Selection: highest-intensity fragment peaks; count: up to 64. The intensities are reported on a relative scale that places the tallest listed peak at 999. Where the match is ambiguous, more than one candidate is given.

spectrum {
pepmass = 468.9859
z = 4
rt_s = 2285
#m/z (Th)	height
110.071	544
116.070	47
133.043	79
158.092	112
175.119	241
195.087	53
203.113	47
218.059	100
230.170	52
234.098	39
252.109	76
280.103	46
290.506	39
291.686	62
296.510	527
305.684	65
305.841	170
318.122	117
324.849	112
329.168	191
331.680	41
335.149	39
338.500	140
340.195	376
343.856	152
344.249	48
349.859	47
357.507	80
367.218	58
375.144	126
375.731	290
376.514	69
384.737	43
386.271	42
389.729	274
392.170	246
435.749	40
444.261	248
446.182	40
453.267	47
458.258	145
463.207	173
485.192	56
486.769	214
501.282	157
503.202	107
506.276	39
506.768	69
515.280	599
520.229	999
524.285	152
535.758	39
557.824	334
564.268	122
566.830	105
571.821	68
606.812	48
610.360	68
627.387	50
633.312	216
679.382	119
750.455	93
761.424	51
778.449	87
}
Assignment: [+229.1629]-RSHS[+79.9663]VHGGLLGAGC[+57.0215]R, 99%
Precursor mass error: +0.2 ppm
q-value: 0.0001
Organism: Homo sapiens
Fragment ions: y1 +R (175.119) | y2 +C[+57.0215] (335.149) | y3 +G (392.170) | y4 +A (463.207) | y5 +G (520.229) | y6 +L (633.312) | b1 +[+229.1629]-R (386.271) | b3 +SH (610.360) | b3²⁺ (305.684) | b6³⁺ +S[+79.9663]VH (338.500) | b7²⁺ +G (535.758) | b7³⁺ (357.507) | b8²⁺ +G (564.268) | b8³⁺ (376.514) | y1-NH3 (158.092) | y2-NH3 (318.122) | y3-NH3 (375.144) | y4-NH3 (446.182) | y5-NH3 (503.202) | b4-H3PO4 (679.382) | b4-H3PO4²⁺ (340.195) | b5-H3PO4 (778.449) | b5-H3PO4²⁺ (389.729) | b6-H3PO4²⁺ (458.258) | b7-H3PO4²⁺ (486.769) | b8-H3PO4²⁺ (515.280) | b9-H3PO4²⁺ (571.821) | internal HG (195.087) | internal GC[+57.0215] (218.059) | internal HGG (252.109) | Imm-H (110.071) | Imm-C(cam) (133.043) | tag ion (230.170)

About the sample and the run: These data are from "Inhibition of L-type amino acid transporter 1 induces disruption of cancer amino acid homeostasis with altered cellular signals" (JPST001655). The sample under study is from Homo sapiens. The sample: material: biliary tract cancer cells; strain: KKU-100; time: 15 min; extract: Fe(III)-IMAC phosphopeptide enrichment. The proteins underwent trypsin digestion. The measurements were made on Q Exactive.